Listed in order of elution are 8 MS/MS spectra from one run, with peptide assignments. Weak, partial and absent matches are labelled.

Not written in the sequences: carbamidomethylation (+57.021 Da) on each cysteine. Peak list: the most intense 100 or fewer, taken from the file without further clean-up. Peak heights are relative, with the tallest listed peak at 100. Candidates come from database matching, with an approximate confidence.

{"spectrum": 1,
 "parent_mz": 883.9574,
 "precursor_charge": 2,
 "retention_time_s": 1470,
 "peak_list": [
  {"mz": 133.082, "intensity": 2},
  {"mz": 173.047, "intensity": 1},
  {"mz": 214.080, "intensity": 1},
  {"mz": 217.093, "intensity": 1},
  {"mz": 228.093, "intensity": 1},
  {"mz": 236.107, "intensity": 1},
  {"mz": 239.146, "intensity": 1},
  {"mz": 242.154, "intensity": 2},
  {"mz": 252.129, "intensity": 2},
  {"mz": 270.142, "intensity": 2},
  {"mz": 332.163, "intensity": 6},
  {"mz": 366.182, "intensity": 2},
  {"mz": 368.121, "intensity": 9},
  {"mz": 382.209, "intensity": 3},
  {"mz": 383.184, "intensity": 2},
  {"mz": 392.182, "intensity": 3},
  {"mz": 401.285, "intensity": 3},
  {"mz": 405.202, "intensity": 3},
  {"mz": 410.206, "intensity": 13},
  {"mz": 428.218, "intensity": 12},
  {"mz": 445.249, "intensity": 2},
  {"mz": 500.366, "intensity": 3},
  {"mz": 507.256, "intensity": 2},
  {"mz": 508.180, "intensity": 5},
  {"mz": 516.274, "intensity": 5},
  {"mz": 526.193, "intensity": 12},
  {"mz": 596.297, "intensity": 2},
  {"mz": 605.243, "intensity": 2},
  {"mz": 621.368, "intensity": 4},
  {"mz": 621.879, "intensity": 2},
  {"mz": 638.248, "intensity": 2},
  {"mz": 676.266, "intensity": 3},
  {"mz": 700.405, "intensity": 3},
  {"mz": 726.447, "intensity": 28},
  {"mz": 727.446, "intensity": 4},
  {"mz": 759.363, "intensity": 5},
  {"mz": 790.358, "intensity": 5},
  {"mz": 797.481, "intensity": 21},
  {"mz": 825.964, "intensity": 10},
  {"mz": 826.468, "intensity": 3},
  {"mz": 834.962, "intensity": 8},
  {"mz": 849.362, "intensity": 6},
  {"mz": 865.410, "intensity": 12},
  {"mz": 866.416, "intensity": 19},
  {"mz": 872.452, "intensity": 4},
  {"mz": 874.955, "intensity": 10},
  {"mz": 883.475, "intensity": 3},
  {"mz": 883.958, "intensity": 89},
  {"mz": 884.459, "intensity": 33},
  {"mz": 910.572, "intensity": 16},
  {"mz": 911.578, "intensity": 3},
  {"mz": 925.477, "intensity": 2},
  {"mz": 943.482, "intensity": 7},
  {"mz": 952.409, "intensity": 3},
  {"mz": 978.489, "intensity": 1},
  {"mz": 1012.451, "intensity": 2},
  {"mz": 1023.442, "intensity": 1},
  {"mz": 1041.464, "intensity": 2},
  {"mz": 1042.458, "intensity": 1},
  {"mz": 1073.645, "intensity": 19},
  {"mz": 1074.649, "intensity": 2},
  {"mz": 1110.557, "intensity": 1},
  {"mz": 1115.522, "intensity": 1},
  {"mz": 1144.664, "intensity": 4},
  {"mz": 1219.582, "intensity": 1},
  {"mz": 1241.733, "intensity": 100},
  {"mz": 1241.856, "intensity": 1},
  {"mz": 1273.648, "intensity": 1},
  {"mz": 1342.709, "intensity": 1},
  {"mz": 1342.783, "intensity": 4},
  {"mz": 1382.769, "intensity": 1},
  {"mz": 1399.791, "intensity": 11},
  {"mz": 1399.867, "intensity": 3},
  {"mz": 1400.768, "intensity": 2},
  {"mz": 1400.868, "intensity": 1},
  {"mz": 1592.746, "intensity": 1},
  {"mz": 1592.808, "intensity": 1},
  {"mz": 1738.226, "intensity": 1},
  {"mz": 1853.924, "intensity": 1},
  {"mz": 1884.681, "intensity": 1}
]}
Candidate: S[+79.9663]TVGTPAYIAPEVLLR
Assignment confidence: 0.65
Other candidates: ST[+79.9663]VGTPAYIAPEVLLR - 0.30
Interpreted peaks, assuming the first: b3-H3PO4+ (270.142); internal-PAY (332.163); b3+ (368.121); y3+ (401.285); b5-H3PO4+ (428.218); b5-H2O+ (508.180); b5+ (526.193); b7-H3PO4+ (596.297); b6-H2O+ (605.243); y11++ (621.368); b7-H2O+ (676.266); y13++ (700.405); y6+ (726.447); y6+ 13C (727.446); b8-H3PO4+ (759.363); y7+ (797.481); prec-H3PO4++ (834.962); b9-H3PO4+ (872.452); prec-H2O++ (874.955); prec++ (883.958); prec++ 13C (884.459); y8+ (910.572); y8+ 13C (911.578); b10-H3PO4+ (943.482); b9-H2O+ (952.409); b10-H2O+ (1023.442); b10+ (1041.464); b10+ 13C (1042.458); y9+ (1073.645); y9+ 13C (1074.649); y10+ (1144.664); y11+ (1241.733); y12+ (1342.783); y13-NH3+ (1382.769); y13+ (1399.791); b15+ (1592.808)

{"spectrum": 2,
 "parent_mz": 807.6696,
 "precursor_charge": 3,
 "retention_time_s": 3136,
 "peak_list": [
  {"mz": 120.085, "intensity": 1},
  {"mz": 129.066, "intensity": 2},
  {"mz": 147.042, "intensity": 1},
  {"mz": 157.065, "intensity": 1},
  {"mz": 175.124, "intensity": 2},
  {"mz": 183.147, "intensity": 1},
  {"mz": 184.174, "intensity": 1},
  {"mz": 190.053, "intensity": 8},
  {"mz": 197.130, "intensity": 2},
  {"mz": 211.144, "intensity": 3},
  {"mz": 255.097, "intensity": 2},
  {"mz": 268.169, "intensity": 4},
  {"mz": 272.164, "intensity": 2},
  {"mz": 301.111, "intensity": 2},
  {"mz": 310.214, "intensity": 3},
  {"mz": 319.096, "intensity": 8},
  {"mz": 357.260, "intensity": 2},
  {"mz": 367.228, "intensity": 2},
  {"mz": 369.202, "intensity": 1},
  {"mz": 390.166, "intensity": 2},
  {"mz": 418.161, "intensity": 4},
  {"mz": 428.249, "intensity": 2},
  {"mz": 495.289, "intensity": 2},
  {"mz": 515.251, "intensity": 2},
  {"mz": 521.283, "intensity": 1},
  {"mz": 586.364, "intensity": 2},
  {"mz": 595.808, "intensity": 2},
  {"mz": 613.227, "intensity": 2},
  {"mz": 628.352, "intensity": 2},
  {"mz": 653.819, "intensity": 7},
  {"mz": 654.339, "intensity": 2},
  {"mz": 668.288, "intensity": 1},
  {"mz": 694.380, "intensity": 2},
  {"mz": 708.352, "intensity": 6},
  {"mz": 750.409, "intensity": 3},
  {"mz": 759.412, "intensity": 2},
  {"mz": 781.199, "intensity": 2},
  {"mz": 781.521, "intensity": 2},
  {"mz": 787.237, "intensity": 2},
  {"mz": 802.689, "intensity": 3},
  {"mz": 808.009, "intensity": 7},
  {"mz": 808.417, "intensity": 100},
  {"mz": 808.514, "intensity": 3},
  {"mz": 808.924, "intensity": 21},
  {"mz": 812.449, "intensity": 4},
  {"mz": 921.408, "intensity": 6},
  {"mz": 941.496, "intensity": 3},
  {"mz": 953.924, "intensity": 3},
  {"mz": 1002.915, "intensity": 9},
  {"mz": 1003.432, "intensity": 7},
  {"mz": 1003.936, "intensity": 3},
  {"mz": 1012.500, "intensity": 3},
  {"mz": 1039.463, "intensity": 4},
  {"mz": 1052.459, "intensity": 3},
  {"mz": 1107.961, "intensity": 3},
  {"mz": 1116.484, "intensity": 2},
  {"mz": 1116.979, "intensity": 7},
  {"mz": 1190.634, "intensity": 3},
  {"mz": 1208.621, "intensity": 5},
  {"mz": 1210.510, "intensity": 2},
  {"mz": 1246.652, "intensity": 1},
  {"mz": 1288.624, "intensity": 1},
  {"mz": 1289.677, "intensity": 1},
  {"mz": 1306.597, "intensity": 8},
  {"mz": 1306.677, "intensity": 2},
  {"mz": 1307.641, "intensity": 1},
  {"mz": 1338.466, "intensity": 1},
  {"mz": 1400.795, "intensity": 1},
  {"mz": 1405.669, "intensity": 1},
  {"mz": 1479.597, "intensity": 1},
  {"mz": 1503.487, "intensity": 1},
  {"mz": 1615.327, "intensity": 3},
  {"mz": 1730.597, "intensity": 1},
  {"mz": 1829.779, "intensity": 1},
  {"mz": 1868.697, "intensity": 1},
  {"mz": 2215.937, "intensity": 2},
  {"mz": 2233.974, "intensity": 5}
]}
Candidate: [+42.0106]-M[+15.9949]EVYNDDTEMRS[+79.9663]PETQPIK
Assignment confidence: 0.75
Other candidates: [+42.0106]-M[+15.9949]EVY[+79.9663]NDDTEMRSPETQPIK - 0.10
Protein: Zinc finger BED domain-containing protein DAYSLEEPER (HAT, Q9M2N5)
Interpreted peaks, assuming the first: b1+ (190.053); b2-CH4SO+ (255.097); b2+ (319.096); a3+ (390.166); b3+ (418.161); y5+ (586.364); y7+ (812.449); y18-NH3++ (1107.961); y18++ (1116.484)

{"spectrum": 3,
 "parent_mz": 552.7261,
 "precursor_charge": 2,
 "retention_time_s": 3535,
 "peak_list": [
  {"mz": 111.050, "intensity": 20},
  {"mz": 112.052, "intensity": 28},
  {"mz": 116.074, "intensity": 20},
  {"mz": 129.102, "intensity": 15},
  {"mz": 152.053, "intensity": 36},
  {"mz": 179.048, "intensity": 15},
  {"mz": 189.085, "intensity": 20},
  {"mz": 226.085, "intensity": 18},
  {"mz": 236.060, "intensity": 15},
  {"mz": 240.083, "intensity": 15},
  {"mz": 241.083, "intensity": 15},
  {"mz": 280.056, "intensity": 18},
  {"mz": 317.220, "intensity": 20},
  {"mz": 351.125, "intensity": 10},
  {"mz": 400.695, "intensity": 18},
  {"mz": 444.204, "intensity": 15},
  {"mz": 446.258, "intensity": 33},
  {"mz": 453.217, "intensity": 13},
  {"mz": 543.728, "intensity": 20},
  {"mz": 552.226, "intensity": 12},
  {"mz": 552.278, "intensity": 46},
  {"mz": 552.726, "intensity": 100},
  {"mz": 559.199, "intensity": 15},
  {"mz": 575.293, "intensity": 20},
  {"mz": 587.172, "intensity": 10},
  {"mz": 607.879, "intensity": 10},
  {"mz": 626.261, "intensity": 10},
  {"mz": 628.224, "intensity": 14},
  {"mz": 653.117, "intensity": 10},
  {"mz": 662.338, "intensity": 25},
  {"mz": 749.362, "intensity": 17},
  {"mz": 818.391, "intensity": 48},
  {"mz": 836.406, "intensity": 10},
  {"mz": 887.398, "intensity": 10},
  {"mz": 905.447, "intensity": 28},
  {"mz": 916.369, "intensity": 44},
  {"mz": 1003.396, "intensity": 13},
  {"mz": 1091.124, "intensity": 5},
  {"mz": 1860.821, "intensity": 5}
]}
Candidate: TSS[+79.9663]SSEEGIK
Assignment confidence: 0.95
Other candidates: none
Modifications: phosphorylation on S3
Mass error: -0.6 ppm
Intensity explained: 48%
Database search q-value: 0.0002
Interpreted peaks: y1-H2O+ (129.102); b2+ (189.085); y3+ (317.220); y4+ (446.258); y9-H3PO4++ (453.217); prec-H2O++ (543.728); prec++ (552.726); y5+ (575.293); y6+ (662.338); y7+ (749.362); y8-H3PO4+ (818.391); y8+ (916.369); y9+ (1003.396)

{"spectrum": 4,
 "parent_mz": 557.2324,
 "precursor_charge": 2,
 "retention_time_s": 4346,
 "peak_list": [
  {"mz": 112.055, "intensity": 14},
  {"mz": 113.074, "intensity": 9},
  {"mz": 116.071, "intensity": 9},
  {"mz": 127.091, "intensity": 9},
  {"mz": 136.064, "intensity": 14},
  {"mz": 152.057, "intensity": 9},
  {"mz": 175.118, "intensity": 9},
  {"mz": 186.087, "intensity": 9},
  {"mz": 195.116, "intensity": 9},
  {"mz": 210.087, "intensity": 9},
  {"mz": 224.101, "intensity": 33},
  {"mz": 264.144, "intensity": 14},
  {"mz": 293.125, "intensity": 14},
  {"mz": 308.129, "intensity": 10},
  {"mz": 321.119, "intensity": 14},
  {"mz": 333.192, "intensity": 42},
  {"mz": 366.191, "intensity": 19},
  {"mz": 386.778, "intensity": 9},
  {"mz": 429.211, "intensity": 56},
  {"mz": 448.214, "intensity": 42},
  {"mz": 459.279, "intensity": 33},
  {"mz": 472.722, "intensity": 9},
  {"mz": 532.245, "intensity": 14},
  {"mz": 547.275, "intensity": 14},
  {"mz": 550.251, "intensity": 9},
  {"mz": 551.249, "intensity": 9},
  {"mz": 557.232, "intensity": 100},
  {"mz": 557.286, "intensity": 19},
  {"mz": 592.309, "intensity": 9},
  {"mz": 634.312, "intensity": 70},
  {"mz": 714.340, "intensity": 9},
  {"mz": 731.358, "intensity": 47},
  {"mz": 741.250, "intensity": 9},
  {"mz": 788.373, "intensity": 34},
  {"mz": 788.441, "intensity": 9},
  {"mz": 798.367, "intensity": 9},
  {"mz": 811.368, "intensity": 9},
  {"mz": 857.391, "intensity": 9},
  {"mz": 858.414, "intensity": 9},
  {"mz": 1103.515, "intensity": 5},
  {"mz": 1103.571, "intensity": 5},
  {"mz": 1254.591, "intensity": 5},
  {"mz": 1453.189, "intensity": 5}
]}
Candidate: ASS[+79.9663]GPSVDSAR
Assignment confidence: 0.80
Other candidates: AS[+79.9663]SGPSVDSAR - 0.15
Interpreted peaks, assuming the first: y1+ (175.118); y3+ (333.192); y7++ (366.191); y9-H3PO4++ (429.211); y4+ (448.214); y10-H3PO4++ (472.722); y5+ (547.275); prec++ (557.232); y6+ (634.312); y7-NH3+ (714.340); y7+ (731.358); y8+ (788.373)

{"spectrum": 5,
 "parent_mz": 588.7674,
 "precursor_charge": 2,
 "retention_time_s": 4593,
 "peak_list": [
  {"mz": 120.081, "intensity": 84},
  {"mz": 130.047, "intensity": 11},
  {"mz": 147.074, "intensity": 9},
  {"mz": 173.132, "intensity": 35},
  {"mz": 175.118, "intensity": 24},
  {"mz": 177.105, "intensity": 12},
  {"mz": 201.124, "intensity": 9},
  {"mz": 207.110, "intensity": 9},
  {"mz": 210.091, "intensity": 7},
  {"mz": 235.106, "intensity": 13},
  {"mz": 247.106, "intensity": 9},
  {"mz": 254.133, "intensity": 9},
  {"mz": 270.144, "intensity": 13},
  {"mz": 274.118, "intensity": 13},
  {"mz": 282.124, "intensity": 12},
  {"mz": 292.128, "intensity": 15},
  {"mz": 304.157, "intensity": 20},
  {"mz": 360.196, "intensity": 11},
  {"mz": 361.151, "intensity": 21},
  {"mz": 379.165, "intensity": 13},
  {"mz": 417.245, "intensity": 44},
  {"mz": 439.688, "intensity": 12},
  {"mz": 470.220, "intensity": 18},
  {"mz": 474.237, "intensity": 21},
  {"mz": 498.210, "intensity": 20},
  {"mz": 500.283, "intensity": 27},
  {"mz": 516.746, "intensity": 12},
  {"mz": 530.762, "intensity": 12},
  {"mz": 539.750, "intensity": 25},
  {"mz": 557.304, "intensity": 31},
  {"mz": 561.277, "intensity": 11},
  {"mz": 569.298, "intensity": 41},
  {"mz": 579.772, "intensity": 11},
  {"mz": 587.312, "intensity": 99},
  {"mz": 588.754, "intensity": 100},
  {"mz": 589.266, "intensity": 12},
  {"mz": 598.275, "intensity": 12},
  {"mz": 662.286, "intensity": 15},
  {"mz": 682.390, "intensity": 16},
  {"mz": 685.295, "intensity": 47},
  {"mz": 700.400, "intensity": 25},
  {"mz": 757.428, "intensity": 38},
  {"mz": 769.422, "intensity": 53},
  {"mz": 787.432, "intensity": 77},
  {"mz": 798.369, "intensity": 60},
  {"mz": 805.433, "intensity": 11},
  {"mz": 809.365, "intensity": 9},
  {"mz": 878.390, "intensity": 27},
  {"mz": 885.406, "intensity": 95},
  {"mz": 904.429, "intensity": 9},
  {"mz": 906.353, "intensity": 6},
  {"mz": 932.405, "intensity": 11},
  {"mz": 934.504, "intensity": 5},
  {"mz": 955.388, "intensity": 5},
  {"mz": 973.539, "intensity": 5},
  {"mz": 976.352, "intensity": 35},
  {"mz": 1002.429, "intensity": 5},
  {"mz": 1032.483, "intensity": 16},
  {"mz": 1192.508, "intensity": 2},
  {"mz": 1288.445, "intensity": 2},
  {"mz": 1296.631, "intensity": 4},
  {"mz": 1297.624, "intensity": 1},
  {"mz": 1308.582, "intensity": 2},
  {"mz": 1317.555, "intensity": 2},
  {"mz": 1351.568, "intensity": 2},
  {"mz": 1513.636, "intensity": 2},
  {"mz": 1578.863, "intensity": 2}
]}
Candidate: SGFSLST[+79.9663]IER
Assignment confidence: 0.95
Other candidates: SGFSLS[+79.9663]TIER - 0.05
Modifications: phosphorylation on T7
Mass error: -1.8 ppm
Intensity explained: 47%
Interpreted peaks, assuming the first: immonium F (120.081); y1+ (175.118); internal-SL (201.124); internal-FS-CO (207.110); internal-FS (235.106); b3-H2O+ (274.118); b3+ (292.128); y2+ (304.157); b4-H2O+ (361.151); b4+ (379.165); y3+ (417.245); b5-H2O+ (474.237); y4-H3PO4+ (500.283); y8++ (516.746); b6-H2O+ (561.277); prec-H2O++ (579.772); y5+ (685.295); y6-H3PO4+ (700.400); y7-H3PO4+ (787.432); y6+ (798.369); y7+ (885.406); b9-H3PO4+ (904.429); y8-H3PO4+ (934.504); b9+ (1002.429); y8+ (1032.483)

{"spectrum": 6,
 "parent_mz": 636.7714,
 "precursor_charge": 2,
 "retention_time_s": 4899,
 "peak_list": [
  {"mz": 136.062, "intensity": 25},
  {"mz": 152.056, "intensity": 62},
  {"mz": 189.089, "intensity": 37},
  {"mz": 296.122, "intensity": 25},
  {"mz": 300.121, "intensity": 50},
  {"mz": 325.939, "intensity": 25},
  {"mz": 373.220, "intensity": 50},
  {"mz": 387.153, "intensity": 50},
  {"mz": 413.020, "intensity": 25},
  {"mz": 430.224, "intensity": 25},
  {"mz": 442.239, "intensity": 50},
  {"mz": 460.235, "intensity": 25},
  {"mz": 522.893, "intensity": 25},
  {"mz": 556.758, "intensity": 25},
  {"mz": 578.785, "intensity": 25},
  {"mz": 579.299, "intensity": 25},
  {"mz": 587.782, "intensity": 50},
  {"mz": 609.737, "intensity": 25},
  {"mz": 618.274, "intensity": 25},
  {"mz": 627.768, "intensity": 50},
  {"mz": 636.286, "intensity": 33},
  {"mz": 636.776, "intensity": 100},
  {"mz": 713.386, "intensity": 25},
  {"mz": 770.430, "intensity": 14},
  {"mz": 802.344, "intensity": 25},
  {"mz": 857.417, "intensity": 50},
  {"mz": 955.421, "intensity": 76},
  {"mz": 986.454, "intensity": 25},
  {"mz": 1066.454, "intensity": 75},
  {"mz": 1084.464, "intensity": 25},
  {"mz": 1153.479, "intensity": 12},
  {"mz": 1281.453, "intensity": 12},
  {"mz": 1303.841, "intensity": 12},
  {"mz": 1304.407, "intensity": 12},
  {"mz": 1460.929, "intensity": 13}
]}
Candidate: TSESGS[+79.9663]ALSPEK
Assignment confidence: 0.65
Other candidates: TSESGSALS[+79.9663]PEK - 0.20
Interpreted peaks, assuming the first: b2+ (189.089); b3-H2O+ (300.121); b4-H2O+ (387.153); y4+ (460.235); prec-H3PO4++ (587.782); prec-H2O++ (627.768); prec++ (636.776); y7-H3PO4+ (713.386); b9-H3PO4+ (802.344); y9+ (955.421); y10-H2O+ (1066.454); y10+ (1084.464); y11-H2O+ (1153.479)

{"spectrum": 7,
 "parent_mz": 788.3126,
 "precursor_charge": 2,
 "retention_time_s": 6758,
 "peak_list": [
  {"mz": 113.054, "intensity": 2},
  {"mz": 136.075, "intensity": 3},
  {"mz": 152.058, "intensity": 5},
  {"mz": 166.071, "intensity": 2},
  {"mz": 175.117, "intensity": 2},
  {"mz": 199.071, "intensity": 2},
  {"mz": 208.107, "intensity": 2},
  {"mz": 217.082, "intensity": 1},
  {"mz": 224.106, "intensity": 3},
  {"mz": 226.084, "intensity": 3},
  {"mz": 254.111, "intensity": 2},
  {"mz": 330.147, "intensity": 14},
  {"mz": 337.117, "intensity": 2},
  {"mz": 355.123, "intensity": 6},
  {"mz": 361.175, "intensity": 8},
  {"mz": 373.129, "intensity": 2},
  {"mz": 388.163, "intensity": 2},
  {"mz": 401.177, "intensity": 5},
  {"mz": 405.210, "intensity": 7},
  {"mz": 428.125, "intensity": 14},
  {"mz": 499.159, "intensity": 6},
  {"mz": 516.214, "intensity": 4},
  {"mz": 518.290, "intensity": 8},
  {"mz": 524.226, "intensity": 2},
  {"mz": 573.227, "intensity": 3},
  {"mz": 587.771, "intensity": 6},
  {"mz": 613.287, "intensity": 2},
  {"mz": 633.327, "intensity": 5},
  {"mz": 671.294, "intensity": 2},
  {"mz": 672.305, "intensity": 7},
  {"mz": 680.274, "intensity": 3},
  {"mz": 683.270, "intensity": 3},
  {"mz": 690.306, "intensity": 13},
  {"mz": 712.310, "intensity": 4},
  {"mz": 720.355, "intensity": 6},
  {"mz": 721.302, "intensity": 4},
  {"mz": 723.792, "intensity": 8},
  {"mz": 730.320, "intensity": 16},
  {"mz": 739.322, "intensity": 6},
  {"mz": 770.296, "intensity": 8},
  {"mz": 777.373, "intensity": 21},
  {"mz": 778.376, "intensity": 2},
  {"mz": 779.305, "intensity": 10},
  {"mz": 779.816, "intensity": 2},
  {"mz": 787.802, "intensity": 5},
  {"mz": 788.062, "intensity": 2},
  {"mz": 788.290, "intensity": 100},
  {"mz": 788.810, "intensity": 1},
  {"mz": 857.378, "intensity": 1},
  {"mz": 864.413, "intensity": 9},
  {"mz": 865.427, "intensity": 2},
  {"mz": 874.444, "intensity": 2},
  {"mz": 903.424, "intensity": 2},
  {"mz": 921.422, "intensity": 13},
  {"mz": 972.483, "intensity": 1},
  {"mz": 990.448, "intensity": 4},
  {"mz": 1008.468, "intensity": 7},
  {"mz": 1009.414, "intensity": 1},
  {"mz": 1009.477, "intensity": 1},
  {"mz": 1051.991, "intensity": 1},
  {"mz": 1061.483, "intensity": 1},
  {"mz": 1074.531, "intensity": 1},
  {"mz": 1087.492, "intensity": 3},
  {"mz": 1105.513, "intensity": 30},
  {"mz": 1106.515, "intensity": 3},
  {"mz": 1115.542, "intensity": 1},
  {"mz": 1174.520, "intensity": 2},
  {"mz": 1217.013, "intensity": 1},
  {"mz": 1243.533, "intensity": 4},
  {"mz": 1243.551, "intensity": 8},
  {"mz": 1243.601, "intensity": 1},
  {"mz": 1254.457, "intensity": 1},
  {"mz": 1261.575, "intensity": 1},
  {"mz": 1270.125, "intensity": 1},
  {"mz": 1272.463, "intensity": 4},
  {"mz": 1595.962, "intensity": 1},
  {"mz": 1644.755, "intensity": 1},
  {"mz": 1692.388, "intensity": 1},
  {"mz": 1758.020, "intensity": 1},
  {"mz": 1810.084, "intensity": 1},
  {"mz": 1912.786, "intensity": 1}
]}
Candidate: [+42.0106]-SSSS[+79.9663]PSGSGSDLTER
Assignment confidence: 0.99
Other candidates: none
Modifications: acetylation on the N-terminus and phosphorylation on S4
Mass error: +0.6 ppm
Intensity explained: 37%
Interpreted peaks: y1+ (175.117); b2-H2O+ (199.071); b2+ (217.082); y3+ (405.210); y4+ (518.290); y12-H3PO4++ (587.771); y5+ (633.327); y13++ (680.274); y6+ (720.355); y14++ (723.792); prec-H3PO4++ (739.322); y7+ (777.373); y7+ 13C (778.376); prec-H2O++ (779.305); y8+ (864.413); y9-H2O+ (903.424); y9+ (921.422); y10-H2O+ (990.448); y10+ (1008.468); y10+ 13C (1009.477); y11-H2O+ (1087.492); y11+ (1105.513); y11+ 13C (1106.515); y12-H3PO4+ (1174.520); b13-H2O+ (1254.457); y13-H3PO4+ (1261.575); b13+ (1272.463)

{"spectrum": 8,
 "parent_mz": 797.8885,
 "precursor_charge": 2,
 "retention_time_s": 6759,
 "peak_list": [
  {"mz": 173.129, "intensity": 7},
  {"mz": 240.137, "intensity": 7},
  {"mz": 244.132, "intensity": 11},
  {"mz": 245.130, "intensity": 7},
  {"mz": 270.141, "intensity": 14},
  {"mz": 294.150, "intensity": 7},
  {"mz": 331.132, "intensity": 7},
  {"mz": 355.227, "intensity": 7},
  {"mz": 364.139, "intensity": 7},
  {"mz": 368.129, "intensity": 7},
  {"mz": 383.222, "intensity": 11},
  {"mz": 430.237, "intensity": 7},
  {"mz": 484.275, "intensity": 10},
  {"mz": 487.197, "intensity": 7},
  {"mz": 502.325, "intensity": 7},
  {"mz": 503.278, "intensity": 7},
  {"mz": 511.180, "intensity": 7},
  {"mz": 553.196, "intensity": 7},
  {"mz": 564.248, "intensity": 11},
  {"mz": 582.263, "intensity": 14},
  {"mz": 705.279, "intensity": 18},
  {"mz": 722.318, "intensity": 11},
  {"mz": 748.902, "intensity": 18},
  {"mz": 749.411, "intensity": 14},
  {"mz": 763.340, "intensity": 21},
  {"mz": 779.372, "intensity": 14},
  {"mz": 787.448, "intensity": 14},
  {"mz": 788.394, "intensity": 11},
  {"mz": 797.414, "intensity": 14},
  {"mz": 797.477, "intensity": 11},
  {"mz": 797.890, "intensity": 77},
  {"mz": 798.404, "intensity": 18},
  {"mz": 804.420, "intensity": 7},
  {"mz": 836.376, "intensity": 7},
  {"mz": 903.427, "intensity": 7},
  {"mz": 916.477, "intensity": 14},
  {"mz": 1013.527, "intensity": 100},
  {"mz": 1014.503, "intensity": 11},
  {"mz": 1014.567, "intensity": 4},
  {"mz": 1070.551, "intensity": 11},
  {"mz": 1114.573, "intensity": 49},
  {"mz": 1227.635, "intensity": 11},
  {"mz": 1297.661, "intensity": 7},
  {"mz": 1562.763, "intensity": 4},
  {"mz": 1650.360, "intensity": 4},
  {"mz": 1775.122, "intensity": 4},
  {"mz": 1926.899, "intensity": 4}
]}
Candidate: S[+79.9663]ISITPEIGDDIVR
Assignment confidence: 0.70
Other candidates: SIS[+79.9663]ITPEIGDDIVR - 0.20
Interpreted peaks, assuming the first: b3-H3PO4+ (270.141); b3+ (368.129); b4-H3PO4+ (383.222); b5-H3PO4+ (484.275); b5-H2O+ (564.248); b5+ (582.263); prec-H3PO4++ (748.902); y7+ (787.448); prec++ (797.890); b8-H2O+ (903.427); y8+ (916.477); y9+ (1013.527); y10+ (1114.573); y11+ (1227.635); y12-NH3+ (1297.661)

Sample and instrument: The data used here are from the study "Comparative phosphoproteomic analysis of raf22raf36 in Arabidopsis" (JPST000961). Organism of origin: Arabidopsis thaliana. The study examines how the Raf-like kinases Raf36 and Raf22, which act downstream of SnRK2 kinases, shape abscisic acid (ABA) signalling in Arabidopsis. Phosphoproteomes of wild-type and raf22raf36-1 double mutant plants were compared to find proteins phosphorylated downstream of these kinases. The protease here was trypsin. The data come from TripleTOF 5600.